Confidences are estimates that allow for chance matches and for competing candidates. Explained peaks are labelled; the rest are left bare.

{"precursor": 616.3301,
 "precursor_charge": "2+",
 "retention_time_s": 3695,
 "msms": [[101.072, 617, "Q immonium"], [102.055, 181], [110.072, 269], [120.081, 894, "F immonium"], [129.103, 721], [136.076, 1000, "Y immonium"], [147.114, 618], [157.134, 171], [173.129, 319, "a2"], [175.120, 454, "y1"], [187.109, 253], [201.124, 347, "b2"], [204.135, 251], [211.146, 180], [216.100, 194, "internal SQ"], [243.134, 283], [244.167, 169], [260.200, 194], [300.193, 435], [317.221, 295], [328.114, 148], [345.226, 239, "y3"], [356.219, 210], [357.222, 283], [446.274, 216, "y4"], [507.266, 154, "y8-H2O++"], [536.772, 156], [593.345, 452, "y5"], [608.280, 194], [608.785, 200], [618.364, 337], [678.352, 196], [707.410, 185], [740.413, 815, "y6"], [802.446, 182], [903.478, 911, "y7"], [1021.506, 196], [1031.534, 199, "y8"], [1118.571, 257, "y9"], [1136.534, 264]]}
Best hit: LSQYFFTGLR (confidence 99%)
Precursor error: +4.8 ppm; Matched intensity: 52%; Bond coverage: 8 of 9; Protein match: Mitochondrial import receptor subunit TOM40 (TOM40, P23644); Location: 76-85; Stretches of unproven order: G8-L9

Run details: The biological material was derived from Saccharomyces cerevisiae. Conditions of this sample: material: mitochondria; genotype: fmp40 deletion; method: Orbitrap Exploris 480, DDA positive mode. Enzymatic digestion was performed using trypsin. Fragmentation: HCD.